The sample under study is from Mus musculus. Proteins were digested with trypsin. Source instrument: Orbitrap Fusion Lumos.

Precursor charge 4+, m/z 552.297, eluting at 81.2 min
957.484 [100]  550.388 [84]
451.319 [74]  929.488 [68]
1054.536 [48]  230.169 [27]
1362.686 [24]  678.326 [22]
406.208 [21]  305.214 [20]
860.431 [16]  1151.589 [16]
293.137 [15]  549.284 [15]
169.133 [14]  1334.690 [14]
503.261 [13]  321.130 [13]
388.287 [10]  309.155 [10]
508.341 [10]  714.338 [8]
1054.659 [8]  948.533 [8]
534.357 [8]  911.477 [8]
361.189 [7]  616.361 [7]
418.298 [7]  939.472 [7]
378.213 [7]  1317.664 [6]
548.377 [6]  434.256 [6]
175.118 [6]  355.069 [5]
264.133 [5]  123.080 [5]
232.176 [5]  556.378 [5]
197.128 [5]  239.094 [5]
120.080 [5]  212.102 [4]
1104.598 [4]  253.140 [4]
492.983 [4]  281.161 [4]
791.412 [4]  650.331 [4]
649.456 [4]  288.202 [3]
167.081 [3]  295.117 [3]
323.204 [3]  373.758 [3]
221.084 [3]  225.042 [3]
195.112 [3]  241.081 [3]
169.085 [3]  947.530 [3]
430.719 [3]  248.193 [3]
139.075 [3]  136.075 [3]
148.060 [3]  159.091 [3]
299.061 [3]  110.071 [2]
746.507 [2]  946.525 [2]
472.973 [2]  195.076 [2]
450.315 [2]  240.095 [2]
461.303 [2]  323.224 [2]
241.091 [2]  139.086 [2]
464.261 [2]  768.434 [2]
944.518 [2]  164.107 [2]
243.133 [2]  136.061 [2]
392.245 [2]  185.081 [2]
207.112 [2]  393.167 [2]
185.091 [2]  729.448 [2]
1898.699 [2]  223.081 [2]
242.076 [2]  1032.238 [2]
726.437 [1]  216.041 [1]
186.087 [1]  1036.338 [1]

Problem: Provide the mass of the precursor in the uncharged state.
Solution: (m/z − 1.00728) × 4 = 2205.159 Da.

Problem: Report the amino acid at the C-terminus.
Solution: Residue: lysine (K).

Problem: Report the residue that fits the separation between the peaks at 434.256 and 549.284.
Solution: gap=115.028; residue=aspartate (D); residue mass=115.027

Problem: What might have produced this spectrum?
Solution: [TMTpro]-EDEIS[Phospho]PPPPNPVVK[TMTpro]
Est. probability: 99%
Alternative assignments: none

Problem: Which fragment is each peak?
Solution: internal PV-CO 169.133, internal PP 195.112, internal PV 197.128, internal PN 212.102, internal EI 243.133, intact tag 305.214, internal PPN 309.155, y4^2+ 373.758, internal PPPN 406.208, b1 434.256, y1 451.319, internal PPPPN 503.261, b2 549.284, y2 550.388, y3 649.456, a3 650.331, b3 678.326, y4 746.507, b4 791.412, b5-H3PO4 860.431, b6-H3PO4 957.484, b7-H3PO4 1054.536, y7 1054.659, b8-H3PO4 1151.589, b10-H3PO4 1362.686

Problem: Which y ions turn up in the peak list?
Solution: y1, y2, y3, y4 and y7.